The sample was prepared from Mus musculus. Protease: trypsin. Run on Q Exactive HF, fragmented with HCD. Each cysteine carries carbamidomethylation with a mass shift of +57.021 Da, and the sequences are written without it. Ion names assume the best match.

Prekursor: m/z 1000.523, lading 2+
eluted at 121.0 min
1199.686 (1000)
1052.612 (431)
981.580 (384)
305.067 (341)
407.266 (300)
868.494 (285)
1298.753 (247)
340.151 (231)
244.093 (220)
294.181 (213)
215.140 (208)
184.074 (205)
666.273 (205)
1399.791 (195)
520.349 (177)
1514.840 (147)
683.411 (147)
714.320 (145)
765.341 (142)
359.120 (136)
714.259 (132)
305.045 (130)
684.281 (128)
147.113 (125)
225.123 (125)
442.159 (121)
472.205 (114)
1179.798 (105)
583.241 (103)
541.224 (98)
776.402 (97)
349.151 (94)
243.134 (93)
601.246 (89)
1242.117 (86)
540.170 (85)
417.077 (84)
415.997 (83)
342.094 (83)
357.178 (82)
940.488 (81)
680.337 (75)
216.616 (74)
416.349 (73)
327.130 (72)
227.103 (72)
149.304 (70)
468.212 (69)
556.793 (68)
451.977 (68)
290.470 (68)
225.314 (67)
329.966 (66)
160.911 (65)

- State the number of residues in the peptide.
  It has 17 residues.

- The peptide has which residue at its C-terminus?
  That is lysine (K).

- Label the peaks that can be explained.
  y1 +K (147.113), y2 +F (294.181), y3 +L (407.266), y4 +I (520.349), y5 +Y (683.411), y7 +AN (868.494), y8 +L (981.580), y9 +A (1052.612), y10 +F (1199.686), y11 +V (1298.753), y12 +T (1399.791), b2 +EL (243.134), b5 +DQD (601.246), b2-18 (225.123), b3-18 (340.151), b4-18 (468.212), b5-18 (583.241), b6-18 (684.281), a2 (215.140), int. DQ (244.093), int. ANY (349.151), int. LDQ (357.178), int. DQD (359.120), int. LDQD (472.205)

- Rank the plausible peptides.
  ELDQDTVFALANYILFK (high)